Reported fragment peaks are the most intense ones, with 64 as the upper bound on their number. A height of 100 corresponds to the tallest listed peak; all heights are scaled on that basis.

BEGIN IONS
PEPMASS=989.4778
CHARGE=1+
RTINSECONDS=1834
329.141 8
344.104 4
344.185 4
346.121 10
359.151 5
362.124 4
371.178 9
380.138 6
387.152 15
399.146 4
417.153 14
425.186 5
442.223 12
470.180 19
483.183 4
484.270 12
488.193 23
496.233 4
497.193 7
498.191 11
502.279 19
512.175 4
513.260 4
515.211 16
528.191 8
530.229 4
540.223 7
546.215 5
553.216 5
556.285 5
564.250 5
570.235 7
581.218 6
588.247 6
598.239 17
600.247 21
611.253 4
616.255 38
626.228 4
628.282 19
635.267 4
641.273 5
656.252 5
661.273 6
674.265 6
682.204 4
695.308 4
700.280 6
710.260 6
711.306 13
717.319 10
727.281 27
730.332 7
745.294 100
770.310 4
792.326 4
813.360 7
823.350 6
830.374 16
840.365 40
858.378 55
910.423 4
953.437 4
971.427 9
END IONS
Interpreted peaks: 502.279 y4 | 346.121 b3 +TED | 417.153 b4 +A | 488.193 b5 +A | 616.255 b6 +Q | 745.294 b7 +E | 858.378 b8 +L | 484.270 y4-H2O | 556.285 y5-NH3 | 399.146 b4-H2O | 470.180 b5-H2O | 598.239 b6-H2O | 727.281 b7-H2O | 840.365 b8-H2O | 830.374 a8 | 329.141 internal AQE | 387.152 internal EDAA | 442.223 internal AQEL
Proposed peptides:
1) TEDAAQELL [0.99]
Modified residues: none
Molecular formula: C41H68N10O18
Calculated mass: 988.4713 Da
Error: -0.8 ppm
Explained intensity: 59%
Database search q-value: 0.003
Protein match: E3 ubiquitin-protein ligase RNF213 (RNF213, Q63HN8)
Position in protein: 234-242
Observed mass: 988.471 Da
Residues whose order the peaks leave open: T1-D3

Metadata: Species of origin: Homo sapiens. The sample: material: pleural effusion cells; clinical group: epithelioid malignant pleural mesothelioma; extract: HLA class I peptides (W6/32 immunoprecipitation). Data were acquired on peptides that had not been treated with a protease. Mass spectrometer used: Bruker Daltonics timsTOF series.